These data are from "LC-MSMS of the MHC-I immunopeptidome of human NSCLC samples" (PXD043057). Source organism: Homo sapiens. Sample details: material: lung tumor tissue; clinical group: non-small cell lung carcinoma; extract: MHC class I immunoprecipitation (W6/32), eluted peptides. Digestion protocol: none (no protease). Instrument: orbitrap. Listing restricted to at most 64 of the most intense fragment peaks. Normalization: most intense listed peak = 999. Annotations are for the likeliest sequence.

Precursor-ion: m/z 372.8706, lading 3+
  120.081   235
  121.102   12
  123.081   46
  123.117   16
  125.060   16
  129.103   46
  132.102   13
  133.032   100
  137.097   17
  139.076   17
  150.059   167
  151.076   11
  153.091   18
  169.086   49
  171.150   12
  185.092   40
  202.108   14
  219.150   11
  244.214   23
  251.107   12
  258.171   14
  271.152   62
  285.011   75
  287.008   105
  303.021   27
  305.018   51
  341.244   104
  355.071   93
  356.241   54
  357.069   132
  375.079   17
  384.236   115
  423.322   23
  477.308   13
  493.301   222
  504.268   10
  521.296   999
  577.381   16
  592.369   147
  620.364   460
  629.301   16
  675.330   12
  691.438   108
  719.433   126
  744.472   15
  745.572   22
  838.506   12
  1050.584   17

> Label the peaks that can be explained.
y(1) at 150.06 | y(2) at 251.11 | b(2) at 271.15 | b(3) at 384.24 | b(4) at 521.30 | b(5) at 620.36 | b(6) at 719.43 | b(4)-NH3 at 504.27 | a(3) at 356.24 | a(4) at 493.30 | a(5) at 592.37 | a(6) at 691.44 | Imm-F at 120.08

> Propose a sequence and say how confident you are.
* RNLHVVFTM, probability 99%

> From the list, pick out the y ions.
y1 and y2.

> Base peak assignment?
The peak at m/z 521.296 belongs to b(4), i.e. the first 4 residues (RNLH), charge 1+.

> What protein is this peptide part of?
Cytoplasmic dynein 1 heavy chain 1 (DYNC1H1, Q14204), residues 3060 to 3068.

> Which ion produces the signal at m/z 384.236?
The annotation at m/z 384.236 is b(3), which stands for the first 3 residues (RNL), charge 1+.